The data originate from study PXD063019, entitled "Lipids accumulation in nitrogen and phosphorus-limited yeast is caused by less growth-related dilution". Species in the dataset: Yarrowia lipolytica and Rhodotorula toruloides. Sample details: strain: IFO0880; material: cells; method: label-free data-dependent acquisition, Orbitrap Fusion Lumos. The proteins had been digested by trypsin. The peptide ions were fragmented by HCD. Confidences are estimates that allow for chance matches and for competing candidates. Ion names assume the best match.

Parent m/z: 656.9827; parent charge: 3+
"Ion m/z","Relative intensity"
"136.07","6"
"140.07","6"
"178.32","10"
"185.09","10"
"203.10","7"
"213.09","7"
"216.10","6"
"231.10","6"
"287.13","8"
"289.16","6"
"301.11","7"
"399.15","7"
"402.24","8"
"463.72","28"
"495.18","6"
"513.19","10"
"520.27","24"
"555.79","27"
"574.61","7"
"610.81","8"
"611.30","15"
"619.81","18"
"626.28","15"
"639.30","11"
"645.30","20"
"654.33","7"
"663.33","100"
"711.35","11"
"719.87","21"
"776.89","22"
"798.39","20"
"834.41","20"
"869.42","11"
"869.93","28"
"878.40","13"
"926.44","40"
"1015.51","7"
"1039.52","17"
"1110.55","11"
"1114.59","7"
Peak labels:
y3 289.16
y4 402.24
y6 654.33
y7 711.35
y8 798.39
y9 869.42
y10 926.44
y10^2+ 463.72
y11 1039.52
y11^2+ 520.27
y12 1110.55
y12^2+ 555.79
y13^2+ 619.81
y14^2+ 663.33
y15^2+ 719.87
y16^2+ 776.89
y17^2+ 834.41
y18^2+ 869.93
b2 231.10
y13-18^2+ 610.81
y13-17^2+ 611.30
b2-18 213.09
b4-18 399.15
b5-18 513.19
b6-18 626.28
a2 203.10
internal-SQ 216.10
internal-SQA 287.13
internal-ADN 301.11
Top candidate: ETADNLSQALGASGHDLGGR
Conf.: near certain
Modifications: none
Chemical formula: C79H129N27O32
Theoretical neutral mass: 1967.9297 Da
Mass error: -1.7 ppm
Intensity explained: 83%
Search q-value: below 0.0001
Source protein: BY PROTMAP: gi|472581792|gb|EMS19507.1| translation initiation factor eIF-4B [Rhodosporidium toruloides NP11] gi|647402528|emb|CDR48761.1| RHTO0S20e00826g1_1 [Rhodosporidium toruloides] (FGENESH: predicted gene_15.31, A0A0K3CMK3)
Residues: 141-160
Residues the ladder does not order: E1-T2, H15-D16, G18-R20